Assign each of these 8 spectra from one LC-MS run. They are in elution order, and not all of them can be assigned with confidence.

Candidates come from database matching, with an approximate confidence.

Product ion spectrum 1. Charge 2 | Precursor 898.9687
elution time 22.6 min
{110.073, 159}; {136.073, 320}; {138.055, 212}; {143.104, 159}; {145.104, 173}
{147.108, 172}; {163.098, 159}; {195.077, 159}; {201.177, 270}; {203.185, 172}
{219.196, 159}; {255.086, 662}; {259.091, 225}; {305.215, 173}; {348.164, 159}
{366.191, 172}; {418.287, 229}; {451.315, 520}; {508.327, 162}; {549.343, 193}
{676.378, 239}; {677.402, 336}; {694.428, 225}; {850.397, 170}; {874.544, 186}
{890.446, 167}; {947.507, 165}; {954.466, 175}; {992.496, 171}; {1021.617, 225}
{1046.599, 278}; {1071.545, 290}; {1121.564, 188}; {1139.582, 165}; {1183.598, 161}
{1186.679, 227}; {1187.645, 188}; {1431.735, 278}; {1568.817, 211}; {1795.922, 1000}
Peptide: DIHGNDVVTGIPYQIR
Match probability: 0.75
Not ruled out: other (prob. 0.25)
Peak identities: 110.07 imm H | 348.16 b(3)-H2O | 676.38 y(5) | 850.40 b(8) | 890.45 prec-NH3++ | 1046.60 y(9) | 1121.56 b(11) | 1431.74 y(13) | 1568.82 y(14)

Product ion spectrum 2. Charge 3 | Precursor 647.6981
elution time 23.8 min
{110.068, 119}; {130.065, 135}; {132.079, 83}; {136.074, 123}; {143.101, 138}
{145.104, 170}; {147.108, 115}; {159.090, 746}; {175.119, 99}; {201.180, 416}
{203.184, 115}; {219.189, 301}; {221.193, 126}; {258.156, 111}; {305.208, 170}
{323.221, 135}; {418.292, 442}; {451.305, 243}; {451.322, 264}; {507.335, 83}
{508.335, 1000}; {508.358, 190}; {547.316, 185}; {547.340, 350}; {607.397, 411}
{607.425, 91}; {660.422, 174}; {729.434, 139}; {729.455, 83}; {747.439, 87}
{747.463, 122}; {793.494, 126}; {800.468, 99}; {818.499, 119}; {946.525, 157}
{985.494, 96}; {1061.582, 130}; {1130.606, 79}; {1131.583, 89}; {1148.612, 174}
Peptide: [+304.2054]-IEISAQN[+0.9840]SWVGK[+304.2054]
Match probability: 0.60
Not ruled out: [+304.2054]-IEISAQ[+0.9840]NSWVGK[+304.2054] (prob. 0.35)
These differ only in where the modification sits.
Peak identities (best match): 159.09 imm W | 418.29 b(1) | 451.32 y(1) | 508.34 y(2) | 547.34 b(2) | 607.40 y(3) | 660.42 b(3) | 729.46 b(4)-H2O | 747.46 b(4) | 793.49 y(4) | 800.47 b(5)-H2O | 818.50 b(5) | 1061.58 b(7) | 1130.61 b(8)-H2O | 1131.58 b(8)-NH3 | 1148.61 b(8)

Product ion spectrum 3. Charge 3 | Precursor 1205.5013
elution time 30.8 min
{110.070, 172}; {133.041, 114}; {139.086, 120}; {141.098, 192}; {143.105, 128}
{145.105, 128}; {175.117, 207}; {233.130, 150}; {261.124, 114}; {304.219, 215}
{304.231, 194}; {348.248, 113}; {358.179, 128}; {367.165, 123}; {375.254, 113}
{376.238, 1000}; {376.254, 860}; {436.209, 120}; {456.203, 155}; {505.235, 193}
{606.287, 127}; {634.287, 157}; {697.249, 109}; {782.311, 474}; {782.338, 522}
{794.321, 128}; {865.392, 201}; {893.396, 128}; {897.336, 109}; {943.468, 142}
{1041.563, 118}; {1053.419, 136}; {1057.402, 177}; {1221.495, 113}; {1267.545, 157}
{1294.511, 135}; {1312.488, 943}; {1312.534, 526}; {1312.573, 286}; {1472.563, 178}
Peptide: [+304.2054]-APPYFEC[+57.0215]VC[+57.0215]VDTFDHC[+57.0215]PASC[+57.0215]N[+0.9840]SC[+57.0215]VC[+57.0215]TR
Match probability: 0.60
Not ruled out: other (prob. 0.40)
Peak identities: 110.07 imm H | 175.12 y(1) | 358.18 PPY internal | 376.25 b(1) | 436.21 y(3) | 782.34 y(6) | 1057.40 y(8) | 1294.51 y(11)-H2O | 1312.53 y(11) | 1472.56 y(12)

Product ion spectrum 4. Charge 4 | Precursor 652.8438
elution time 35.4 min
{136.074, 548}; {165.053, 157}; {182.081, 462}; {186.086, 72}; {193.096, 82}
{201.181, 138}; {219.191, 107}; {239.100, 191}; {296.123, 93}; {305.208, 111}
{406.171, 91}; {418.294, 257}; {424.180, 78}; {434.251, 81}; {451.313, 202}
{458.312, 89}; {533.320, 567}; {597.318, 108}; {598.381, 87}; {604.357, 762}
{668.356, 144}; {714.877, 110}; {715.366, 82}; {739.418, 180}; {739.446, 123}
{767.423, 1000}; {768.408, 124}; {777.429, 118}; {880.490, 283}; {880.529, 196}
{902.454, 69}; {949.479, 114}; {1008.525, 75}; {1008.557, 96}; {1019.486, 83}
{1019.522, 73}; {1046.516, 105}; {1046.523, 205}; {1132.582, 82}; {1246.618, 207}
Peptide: [+304.2054]-AERDNEINLSLPGDGFDAIVR isolated at M+3
Match probability: 0.80
Not ruled out: other (prob. 0.20)
Peak identities: 458.31 y(4) | 714.88 b(10)-H2O++ | 715.37 b(10)-NH3++ | 777.43 y(7) | 949.48 y(9) | 1019.52 b(6) | 1046.52 y(10) | 1132.58 b(7) | 1246.62 b(8)

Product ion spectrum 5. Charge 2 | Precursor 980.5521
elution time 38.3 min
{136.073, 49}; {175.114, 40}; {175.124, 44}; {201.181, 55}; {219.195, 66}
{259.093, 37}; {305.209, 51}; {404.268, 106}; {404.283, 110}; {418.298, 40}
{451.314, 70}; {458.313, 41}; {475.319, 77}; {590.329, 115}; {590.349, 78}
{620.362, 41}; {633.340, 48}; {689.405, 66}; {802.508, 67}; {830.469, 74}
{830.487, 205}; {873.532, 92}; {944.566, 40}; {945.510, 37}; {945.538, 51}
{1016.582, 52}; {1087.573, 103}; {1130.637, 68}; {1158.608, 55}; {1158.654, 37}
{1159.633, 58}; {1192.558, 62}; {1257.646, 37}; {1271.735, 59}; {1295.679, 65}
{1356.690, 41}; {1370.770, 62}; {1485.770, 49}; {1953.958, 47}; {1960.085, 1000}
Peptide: [+304.2054]-VADVIAAAN[+0.9840]TAAEVALR
Match probability: 0.95
Peak identities: 404.28 b(1) | 458.31 y(4) | 475.32 b(2) | 590.35 b(3) | 689.41 b(4) | 802.51 b(5) | 830.47 y(8) | 873.53 b(6) | 944.57 b(7) | 945.51 y(9) | 1087.57 y(11) | 1130.64 b(9) | 1158.61 y(12) | 1370.77 y(14) | 1485.77 y(15)

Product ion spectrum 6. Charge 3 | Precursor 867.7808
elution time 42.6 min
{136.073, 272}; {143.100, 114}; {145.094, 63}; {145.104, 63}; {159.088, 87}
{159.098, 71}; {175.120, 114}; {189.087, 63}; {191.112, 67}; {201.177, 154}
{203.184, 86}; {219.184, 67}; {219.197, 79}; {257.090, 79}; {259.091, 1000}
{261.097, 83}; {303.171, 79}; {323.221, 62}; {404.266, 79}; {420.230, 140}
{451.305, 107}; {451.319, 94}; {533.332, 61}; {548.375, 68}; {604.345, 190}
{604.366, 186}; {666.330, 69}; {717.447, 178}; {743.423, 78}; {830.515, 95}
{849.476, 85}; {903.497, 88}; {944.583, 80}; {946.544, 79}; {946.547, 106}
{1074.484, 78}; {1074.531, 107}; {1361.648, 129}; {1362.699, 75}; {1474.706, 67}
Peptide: [+304.2054]-DALIINWNATYDYYEK[+304.2054] isolated at M+1
Match probability: 0.35
Not ruled out: [+304.2054]-N[+0.9840]LQNGQGLFTSDQILFTDQR isolated at M+1 (prob. 0.20); other (prob. 0.45)
Peak identities (best match): 136.07 imm Y | 451.32 y(1) | 604.37 b(3) | 717.45 b(4) | 743.42 y(3) | 830.52 b(5) | 944.58 b(6)

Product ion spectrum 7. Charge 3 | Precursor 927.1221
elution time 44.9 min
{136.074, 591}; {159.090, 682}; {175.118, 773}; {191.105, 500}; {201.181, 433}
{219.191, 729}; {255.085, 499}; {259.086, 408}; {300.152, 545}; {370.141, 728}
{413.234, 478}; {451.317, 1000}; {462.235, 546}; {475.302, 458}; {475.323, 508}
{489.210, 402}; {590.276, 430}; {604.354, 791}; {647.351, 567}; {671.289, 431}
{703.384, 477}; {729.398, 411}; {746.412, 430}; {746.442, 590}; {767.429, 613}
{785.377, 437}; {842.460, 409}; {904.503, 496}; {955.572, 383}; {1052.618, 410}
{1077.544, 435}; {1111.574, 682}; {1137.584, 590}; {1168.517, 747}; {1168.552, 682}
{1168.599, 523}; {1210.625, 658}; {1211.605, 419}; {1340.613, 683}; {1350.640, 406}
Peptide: [+304.2054]-GIEYGGDGDLSASDFSSLLQASER isolated at M+1
Match probability: 0.90
Peak identities: 136.07 imm Y | 175.12 y(1) | 462.24 y(4) | 475.32 b(2) | 604.35 b(3) | 703.38 y(6) | 767.43 b(4) | 1137.58 y(10) | 1168.55 b(9) | 1350.64 b(11)-H2O

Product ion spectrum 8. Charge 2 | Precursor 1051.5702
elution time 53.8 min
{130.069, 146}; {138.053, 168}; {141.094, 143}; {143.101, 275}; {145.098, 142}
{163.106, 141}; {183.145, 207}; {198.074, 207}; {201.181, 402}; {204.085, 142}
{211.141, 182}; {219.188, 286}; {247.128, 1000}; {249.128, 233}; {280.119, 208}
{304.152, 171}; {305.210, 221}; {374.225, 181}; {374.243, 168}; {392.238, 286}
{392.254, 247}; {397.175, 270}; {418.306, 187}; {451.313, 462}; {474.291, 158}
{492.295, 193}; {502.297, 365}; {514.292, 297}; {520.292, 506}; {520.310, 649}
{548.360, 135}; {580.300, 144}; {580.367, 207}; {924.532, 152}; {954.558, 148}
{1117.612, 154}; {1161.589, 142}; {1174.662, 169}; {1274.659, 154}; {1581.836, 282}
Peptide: [+304.2054]-SQPPLLSSMIYEIYR isolated at M+1
Match probability: 0.55
Not ruled out: other (prob. 0.45)
Peak identities: 305.21 intact tag | 392.24 b(1) | 502.30 b(2)-H2O | 520.31 b(2) | 580.30 y(4) | 1274.66 y(10) | 1581.84 y(13)

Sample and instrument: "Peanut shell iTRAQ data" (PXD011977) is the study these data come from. The sample originates from Arachis hypogaea. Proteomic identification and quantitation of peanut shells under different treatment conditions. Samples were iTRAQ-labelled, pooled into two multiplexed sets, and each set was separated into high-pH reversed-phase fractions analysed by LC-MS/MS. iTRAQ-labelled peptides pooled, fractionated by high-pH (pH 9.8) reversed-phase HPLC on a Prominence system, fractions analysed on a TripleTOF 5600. Sample details: run type: fraction series; material: shell; extract: high-pH reversed-phase peptide fraction; itraq channels: mixed treatment conditions. Proteins were cut into peptides with trypsin. Data were collected on TripleTOF 5600.